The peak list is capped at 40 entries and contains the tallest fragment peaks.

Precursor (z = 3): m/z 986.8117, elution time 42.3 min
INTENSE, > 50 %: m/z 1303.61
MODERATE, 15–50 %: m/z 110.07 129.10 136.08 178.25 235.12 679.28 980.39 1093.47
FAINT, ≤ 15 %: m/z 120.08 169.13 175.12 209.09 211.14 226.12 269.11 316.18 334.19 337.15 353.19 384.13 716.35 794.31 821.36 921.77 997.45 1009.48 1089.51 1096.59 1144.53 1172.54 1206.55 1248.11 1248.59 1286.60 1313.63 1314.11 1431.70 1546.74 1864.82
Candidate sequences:
1. VPHMDATSIGYIQNKPLIWDNEC(cam)TR, probability 0.90
Modified residues: carbamidomethylation on C23
Chemical formula: C129H200N36O40S2
Calculated mass: 2957.4164 Da
Explained intensity: 67%
Bonds covered: 11 of 24
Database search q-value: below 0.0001
Assigned peaks: 110.07 -> H immonium, 136.08 -> Y immonium, 169.13 -> a2, 175.12 -> y1, 211.14 -> int. PL, 235.12 -> int. PH, 269.11 -> int. HM, 316.18 -> b3-H2O, 334.19 -> b3, 384.13 -> int. HMD, 679.28 -> y5, 716.35 -> y11^2+, 794.31 -> y6, 821.36 -> b8-H2O, 980.39 -> y7, 1009.48 -> b10, 1093.47 -> y8, 1172.54 -> b11, 1206.55 -> y9, 1303.61 -> y10, 1431.70 -> y11

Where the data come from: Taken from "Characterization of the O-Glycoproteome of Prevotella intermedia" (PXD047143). Source organism: Prevotella intermedia ATCC 25611 = DSM 20706. Experimental condition: strain: ATCC 25611. For digestion, trypsin was used. The data come from Orbitrap Fusion Lumos.